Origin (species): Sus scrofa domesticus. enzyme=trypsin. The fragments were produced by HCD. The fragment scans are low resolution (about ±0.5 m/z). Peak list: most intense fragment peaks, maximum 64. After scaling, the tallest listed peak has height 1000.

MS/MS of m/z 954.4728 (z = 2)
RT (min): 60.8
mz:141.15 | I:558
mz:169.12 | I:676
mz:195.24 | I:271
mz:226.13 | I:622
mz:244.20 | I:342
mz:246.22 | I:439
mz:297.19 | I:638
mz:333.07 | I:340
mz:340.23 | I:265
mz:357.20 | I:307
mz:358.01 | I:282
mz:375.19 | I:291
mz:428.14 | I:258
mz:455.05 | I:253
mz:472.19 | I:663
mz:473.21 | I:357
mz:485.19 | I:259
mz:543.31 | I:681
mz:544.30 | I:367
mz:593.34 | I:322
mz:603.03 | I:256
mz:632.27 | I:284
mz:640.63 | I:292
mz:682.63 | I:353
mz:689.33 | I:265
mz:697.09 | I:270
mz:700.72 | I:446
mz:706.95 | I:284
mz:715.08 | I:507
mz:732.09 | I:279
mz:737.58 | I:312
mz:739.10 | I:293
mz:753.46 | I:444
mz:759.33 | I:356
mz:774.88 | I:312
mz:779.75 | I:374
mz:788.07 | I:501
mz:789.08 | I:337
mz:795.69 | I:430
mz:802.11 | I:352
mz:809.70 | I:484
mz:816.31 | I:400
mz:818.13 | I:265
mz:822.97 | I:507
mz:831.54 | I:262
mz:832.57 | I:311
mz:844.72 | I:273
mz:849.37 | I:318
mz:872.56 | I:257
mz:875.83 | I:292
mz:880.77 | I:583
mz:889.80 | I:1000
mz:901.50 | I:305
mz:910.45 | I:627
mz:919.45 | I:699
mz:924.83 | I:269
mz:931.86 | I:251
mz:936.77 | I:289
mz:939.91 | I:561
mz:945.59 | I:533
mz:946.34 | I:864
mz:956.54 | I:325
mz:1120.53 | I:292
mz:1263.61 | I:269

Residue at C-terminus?
Leucine or isoleucine (L/I)

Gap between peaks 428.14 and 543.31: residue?
Gap 115.17: aspartate (D), residue mass 115.03.

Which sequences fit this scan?
1. APQMDWSKKNELFSNL	high, 98%

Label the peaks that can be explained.
141.15 a2, 169.12 b2, 246.22 y2, 297.19 b3, 333.07 y3, 428.14 b4, 543.31 b5, 593.34 y5, 732.09 y12-H2O++, 816.31 b7, 945.59 p-H2O++

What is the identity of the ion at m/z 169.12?
The signal at m/z 169.12 corresponds to b2, namely the first 2 residues (AP), charge 1+.

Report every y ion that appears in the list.
y2, y3 and y5.

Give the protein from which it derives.
Na(+)/H(+) exchange regulatory cofactor NHE-RF (NHERF1, A0A4X1SHQ2), residues 350 to 365 (other genes whose proteins hold it: 15).

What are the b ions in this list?
b2, b3, b4, b5 and b7.